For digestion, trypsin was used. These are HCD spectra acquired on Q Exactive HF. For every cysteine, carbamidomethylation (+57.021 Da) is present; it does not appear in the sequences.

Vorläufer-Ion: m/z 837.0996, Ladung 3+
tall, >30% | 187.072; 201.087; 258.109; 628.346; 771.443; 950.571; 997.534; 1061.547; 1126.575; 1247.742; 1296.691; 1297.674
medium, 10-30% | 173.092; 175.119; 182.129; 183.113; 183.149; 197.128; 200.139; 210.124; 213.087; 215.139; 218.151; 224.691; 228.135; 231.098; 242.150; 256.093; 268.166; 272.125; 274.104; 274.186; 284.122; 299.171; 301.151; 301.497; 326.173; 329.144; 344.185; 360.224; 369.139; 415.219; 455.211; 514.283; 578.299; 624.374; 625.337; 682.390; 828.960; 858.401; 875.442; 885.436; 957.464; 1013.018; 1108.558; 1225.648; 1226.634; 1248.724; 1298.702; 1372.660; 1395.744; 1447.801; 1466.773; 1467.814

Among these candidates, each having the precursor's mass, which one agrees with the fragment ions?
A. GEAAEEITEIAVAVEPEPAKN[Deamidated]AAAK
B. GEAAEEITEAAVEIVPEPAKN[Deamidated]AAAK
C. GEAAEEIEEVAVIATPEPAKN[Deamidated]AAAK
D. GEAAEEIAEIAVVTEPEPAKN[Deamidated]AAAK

A

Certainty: probable
Peak identities:
mz,ion
187.072,b2
200.139,y2-H2O
218.151,y2
242.150,int(AVA)
258.109,b3
272.125,int(EAA)
301.151,a4
326.173,int(VEP)
329.144,b4
344.185,int(EIT)
360.224,y4
415.219,int(TEIA)
771.443,y8
997.534,y10
1108.558,y11-H2O
1126.575,y11
1225.648,y12
1226.634,y24++
1296.691,y13
1395.744,y14
1466.773,y15